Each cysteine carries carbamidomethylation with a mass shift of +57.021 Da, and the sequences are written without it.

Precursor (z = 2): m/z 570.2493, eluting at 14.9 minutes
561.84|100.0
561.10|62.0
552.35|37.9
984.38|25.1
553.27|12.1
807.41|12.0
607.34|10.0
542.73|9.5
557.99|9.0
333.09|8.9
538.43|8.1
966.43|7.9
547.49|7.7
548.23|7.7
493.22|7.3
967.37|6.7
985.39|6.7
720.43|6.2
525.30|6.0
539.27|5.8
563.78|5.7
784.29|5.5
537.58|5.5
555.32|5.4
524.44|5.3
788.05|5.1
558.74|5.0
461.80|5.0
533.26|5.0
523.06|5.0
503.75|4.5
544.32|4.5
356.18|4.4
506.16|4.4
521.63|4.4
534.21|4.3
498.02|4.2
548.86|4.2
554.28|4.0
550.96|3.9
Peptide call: CGDSLNHSLH
ID confidence: very strong, 99%
Lower-ranked matches: -
Mass error: +1.3 ppm
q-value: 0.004
Termini: one end was not made by the enzyme
Peak assignments:
  356.18 y3
  493.22 y4
  607.34 y5
  720.43 y6
  807.41 y7
  461.80 y8++
  333.09 b3
  533.26 b5
  784.29 b7
  984.38 b9
  966.43 b9-H2O
  561.10 precursor-H2O++
  985.39 b9 isotope

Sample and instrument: The sample: run type: standard; material: synthetic tryptic peptide pool. Data were collected with CID fragmentation on Orbitrap Fusion ETD. The fragment scans are low resolution (about ±0.5 m/z). The peptides are synthetic standards.